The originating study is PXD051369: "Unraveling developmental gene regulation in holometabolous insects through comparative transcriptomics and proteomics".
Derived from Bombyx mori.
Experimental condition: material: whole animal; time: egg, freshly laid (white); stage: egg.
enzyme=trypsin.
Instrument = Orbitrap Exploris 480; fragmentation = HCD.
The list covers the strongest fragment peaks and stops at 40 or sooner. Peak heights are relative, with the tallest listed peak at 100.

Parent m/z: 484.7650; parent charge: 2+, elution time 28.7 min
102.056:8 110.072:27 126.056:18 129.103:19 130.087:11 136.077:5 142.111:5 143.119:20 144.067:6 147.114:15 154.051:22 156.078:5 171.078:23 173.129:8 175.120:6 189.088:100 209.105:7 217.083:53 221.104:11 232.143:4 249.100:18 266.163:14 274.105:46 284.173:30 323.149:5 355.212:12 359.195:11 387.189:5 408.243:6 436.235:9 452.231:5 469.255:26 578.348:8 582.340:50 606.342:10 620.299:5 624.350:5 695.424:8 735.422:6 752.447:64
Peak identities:
imm E: 102.06
imm H: 110.07
y1-H2O+: 129.10
y1-NH3+: 130.09
y1+: 147.11
a2+: 189.09
int AH: 209.11
b2+: 217.08
y2-H2O+: 266.16
b3+: 274.11
y2+: 284.17
int NAH: 323.15
y3+: 355.21
a4+: 359.20
b4+: 387.19
int INAH: 436.24
y4-NH3+: 452.23
y4+: 469.26
y5+: 582.34
y6+: 695.42
y7-NH3+: 735.42
y7+: 752.45
Sequences that fit:
* SEGIINAHK (99%)
Molecular formula: C41H69N13O14
Calculated monoisotopic mass: 967.5087 Da
Precursor error: +7.0 ppm
Bond coverage: 7 of 8
Protein match: Ubiquitin carboxyl-terminal hydrolase (101746072, E5EVW1)
Organism: Bombyx mori
Order not shown by the fragments: S1-E2